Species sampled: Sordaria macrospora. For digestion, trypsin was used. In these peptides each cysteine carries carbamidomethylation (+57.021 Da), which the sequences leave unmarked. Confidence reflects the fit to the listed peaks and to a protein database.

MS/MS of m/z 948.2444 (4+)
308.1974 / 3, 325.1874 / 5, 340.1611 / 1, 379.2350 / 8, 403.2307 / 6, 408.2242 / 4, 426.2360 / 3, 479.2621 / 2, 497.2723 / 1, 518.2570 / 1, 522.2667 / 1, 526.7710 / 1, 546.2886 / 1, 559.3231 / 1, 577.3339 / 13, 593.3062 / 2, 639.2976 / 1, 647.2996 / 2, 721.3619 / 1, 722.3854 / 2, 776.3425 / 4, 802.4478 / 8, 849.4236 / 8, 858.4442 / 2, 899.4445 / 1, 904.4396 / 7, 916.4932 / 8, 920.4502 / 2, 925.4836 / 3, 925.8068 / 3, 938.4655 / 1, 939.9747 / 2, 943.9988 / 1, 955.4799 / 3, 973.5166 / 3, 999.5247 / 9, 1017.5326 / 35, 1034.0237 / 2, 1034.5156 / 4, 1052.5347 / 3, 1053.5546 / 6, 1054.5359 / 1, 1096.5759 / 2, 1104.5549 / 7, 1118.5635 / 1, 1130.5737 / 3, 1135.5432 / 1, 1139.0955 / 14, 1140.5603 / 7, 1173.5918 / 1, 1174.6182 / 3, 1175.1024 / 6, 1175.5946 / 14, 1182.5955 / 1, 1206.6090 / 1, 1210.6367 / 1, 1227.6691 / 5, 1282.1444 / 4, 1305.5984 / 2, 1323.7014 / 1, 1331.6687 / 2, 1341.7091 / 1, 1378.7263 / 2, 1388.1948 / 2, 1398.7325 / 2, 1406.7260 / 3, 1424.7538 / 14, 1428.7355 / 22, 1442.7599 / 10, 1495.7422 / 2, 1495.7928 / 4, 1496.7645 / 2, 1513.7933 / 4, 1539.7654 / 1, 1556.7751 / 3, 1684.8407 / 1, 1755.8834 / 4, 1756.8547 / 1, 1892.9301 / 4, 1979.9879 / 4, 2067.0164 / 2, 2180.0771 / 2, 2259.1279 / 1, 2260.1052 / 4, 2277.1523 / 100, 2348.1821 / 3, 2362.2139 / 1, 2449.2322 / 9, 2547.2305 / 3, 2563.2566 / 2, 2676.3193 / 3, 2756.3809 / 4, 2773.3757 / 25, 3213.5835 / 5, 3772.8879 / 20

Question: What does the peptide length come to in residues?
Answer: It has 36 residues.

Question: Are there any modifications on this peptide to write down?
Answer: The answer is no.

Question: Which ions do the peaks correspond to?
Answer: 308.1974 = b3; 325.1874 = PLN internal; 340.1611 = PQN internal; 379.2350 = b4; 403.2307 = y3; 426.2360 = NTPL internal; 497.2723 = PLNTA internal; 518.2570 = y4; 522.2667 = PISSH internal; 559.3231 = b6-H2O; 577.3339 = b6; 593.3062 = PISSHA internal; 647.2996 = y5; 776.3425 = y6; 802.4478 = b8; 904.4396 = y7; 916.4932 = b9; 938.4655 = y17-NH3²⁺; 943.9988 = prec-NH3⁴⁺; 999.5247 = b10-H2O; 1017.5326 = b10; 1034.0237 = y19²⁺; 1053.5546 = b21²⁺; 1096.5759 = b11-H2O; 1104.5549 = y9; 1130.5737 = y21-NH3²⁺; 1139.0955 = y21²⁺; 1175.5946 = y10; 1210.6367 = b12-NH3; 1227.6691 = b12; 1282.1444 = y24²⁺; 1323.7014 = b13-H2O; 1331.6687 = y12; 1341.7091 = b13; 1378.7263 = b28-NH3²⁺; 1424.7538 = b14-H2O; 1428.7355 = y13; 1442.7599 = b14; 1495.7928 = b15-H2O; 1496.7645 = b15-NH3; 1513.7933 = b15; 1539.7654 = y14-NH3; 1556.7751 = y14; 1684.8407 = y15; 1755.8834 = y16; 1892.9301 = y17; 1979.9879 = y18; 2067.0164 = y19; 2180.0771 = y20; 2259.1279 = y21-H2O; 2260.1052 = y21-NH3; 2277.1523 = y21; 2348.1821 = y22; 2362.2139 = b23; 2449.2322 = y23; 2563.2566 = y24; 2676.3193 = y25; 2756.3809 = b28-NH3; 3213.5835 = y30

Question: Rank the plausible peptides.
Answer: PPIAPTPQNTPLNTAPISSHAQQPGVASIKEEDLDR (95%)

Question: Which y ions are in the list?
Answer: y3, y4, y5, y6, y7, y9, y10, y12, y13, y14, y15, y16, y17, y18, y19, y20, y21, y22, y23, y24, y25 and y30.

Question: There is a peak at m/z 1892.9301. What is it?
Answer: m/z 1892.9301 = y17; the last 17 residues (HAQQPGVASIKEEDLDR), charge 1+.

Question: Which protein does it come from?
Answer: Nucleosome assembly protein (SMACR_04506, A0A8S9A309), residues 115 to 150.